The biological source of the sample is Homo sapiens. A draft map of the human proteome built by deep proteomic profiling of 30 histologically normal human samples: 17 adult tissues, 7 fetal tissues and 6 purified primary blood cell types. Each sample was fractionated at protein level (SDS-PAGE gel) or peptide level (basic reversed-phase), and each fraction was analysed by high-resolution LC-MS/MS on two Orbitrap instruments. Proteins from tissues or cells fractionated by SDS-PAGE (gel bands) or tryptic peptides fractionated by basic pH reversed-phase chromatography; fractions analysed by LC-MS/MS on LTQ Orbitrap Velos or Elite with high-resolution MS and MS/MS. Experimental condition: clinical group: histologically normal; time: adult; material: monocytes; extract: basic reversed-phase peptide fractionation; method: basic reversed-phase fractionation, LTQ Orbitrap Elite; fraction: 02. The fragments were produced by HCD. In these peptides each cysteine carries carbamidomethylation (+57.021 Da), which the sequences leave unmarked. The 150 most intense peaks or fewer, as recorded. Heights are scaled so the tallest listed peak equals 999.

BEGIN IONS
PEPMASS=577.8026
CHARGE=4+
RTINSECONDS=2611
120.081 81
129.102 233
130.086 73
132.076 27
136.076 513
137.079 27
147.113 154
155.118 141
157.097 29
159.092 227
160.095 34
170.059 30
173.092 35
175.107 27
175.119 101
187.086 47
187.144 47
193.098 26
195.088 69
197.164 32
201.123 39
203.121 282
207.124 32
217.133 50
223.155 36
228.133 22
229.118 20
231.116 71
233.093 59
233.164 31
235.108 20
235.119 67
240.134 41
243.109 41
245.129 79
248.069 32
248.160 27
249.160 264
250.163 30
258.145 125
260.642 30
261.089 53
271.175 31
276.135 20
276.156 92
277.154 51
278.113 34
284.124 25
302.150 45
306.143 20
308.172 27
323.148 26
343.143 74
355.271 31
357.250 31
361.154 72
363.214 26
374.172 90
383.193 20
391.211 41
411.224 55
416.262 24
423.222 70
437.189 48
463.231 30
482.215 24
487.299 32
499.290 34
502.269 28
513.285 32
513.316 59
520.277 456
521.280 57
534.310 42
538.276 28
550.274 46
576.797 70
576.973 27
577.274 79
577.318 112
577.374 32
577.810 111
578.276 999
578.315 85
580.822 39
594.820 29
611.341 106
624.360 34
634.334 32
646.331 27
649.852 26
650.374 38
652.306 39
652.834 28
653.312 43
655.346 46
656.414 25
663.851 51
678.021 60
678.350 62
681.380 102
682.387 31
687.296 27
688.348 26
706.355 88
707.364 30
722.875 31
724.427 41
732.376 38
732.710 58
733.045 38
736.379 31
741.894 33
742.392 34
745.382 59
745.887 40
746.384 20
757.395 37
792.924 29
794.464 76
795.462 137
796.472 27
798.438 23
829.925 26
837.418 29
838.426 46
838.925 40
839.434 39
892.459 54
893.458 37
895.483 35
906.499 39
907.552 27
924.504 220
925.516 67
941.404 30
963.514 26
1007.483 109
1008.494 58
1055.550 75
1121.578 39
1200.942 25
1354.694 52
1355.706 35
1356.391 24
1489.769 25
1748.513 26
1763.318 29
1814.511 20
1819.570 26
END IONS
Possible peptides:
1. LYNQGHIKPHIDSVWPFEK [confident, 99%]
Mods: none
Chemical formula: C109H158N28O28
Theoretical neutral mass: 2307.1800 Da
Intensity explained: 38%
Backbone bonds with an ion: 14 of 18
Source protein: Synaptic vesicle membrane protein VAT-1 homolog (VAT1, Q99536)
Position in protein: 348-366
Taxon: Homo sapiens
Order not shown by the fragments: N3-Q4, G5-H6, P9-H10, S13-V14
What each peak is: 136.08 = imm(Y), 520.28 = y4, 249.16 = a2, 129.10 = y1-H2O, 159.09 = imm(W), 147.11 = y1, 258.15 = y2-H2O, 1007.48 = y8, 276.16 = y2, 374.17 = b3-NH3, 706.36 = y5, 120.08 = imm(F), 130.09 = y1-NH3, 423.22 = y3, 678.35 = y17³⁺+i, 678.02 = y17³⁺, 1008.49 = y8+i, 732.71 = y18³⁺+i, 521.28 = y4+i, 892.46 = y7, 1354.69 = y11, 277.15 = b2, 437.19 = internal NQGH, 732.38 = y18³⁺, 733.05 = y18³⁺+2i, 893.46 = y7+i, 895.48 = y15²⁺, 1355.71 = y11+i, 160.10 = imm(W)+i, 742.39 = y12²⁺+i, 741.89 = y12²⁺, 250.16 = a2+i, 707.36 = y5+i, 463.23 = internal PHID, 260.64 = y4²⁺, 792.92 = b14-H2O²⁺, 594.82 = b10²⁺, 502.27 = y4-H2O, 137.08 = imm(Y)+i, 308.17 = internal GHI, 363.21 = internal KPH, 323.15 = internal QGH, 688.35 = y5-H2O, 798.44 = y13²⁺